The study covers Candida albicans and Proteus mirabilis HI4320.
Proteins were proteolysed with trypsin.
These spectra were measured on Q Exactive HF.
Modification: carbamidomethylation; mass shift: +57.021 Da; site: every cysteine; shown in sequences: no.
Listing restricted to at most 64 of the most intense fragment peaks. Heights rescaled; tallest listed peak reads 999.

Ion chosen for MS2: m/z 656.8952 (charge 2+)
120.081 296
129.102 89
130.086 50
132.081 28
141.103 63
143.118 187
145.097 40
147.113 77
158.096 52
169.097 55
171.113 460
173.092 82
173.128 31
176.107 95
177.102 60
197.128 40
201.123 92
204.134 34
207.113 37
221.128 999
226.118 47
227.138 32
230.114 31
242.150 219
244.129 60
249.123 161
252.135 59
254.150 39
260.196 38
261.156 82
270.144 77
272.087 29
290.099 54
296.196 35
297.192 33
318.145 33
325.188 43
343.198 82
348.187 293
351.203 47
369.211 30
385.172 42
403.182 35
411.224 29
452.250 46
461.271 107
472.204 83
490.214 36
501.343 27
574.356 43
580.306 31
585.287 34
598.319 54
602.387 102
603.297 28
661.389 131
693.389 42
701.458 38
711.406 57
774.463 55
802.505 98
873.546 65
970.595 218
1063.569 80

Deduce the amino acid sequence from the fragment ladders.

Charge 2+ and m/z 656.8952 put the neutral mass of the precursor at 1311.776 Da.

y series (read from the C-terminus; start 19.018, water plus a proton):
y1 147.113: +128.095 = K
y2 260.196: +113.083 = L/I
y4 501.343: +241.147 = a gap, perhaps L/I + Q
y5 602.387: +101.044 = T
y6 701.458: +99.071 = V
y7 802.505: +101.047 = T
y8 873.546: +71.041 = A
y9 970.595: +97.049 = P
Difference between MH+ and the last y ion: 342.19 = a gap, perhaps R + W

Reading the b ions from the N-terminus, with a proton (1.007) as the start:
b2 171.113: +170.106 = a gap, perhaps A + V, or G + L/I
b3 242.150: +71.037 = A
b4 343.198: +101.048 = T
b? 711.406: +368.208 = an unassigned stretch

Reading, N- to C-terminus: [170.106]ATPATVT[241.147]LK (unresolved stretches are given as masses). L is written for L/I.

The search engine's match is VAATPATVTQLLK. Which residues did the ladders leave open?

170.106 = VA (calculated 170.106)
241.147 = QL (calculated 241.143)
Calculated mass 1311.776 Da; observed 1311.776 Da.

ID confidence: 99%
Peaks accounted for: 129.102 (y1-H2O) | 130.086 (y1-NH3) | 143.118 (a2) | 147.113 (y1) | 171.113 (b2) | 226.118 (int(AAT-H2O)) | 242.150 (b3) | 244.129 (int(AAT)) | 252.135 (int(ATP-H2O)) | 260.196 (y2) | 270.144 (int(ATP)) | 325.188 (b4-H2O) | 343.198 (b4) | 369.211 (int(PATV)) | 501.343 (y4) | 598.319 (int(PATVTQ)) | 602.387 (y5) | 693.389 (b8-H2O) | 701.458 (y6) | 711.406 (b8) | 802.505 (y7) | 873.546 (y8) | 970.595 (y9)
Probable second peptide in the scan: TFSSDISLISGGK, 2+, precursor 656.34. Ions: 204.134 (y2) | 249.123 (b2) | 261.156 (y3) | 348.187 (y4) | 461.271 (y5) | 574.356 (y6) | 661.389 (y7) | 1063.569 (y11)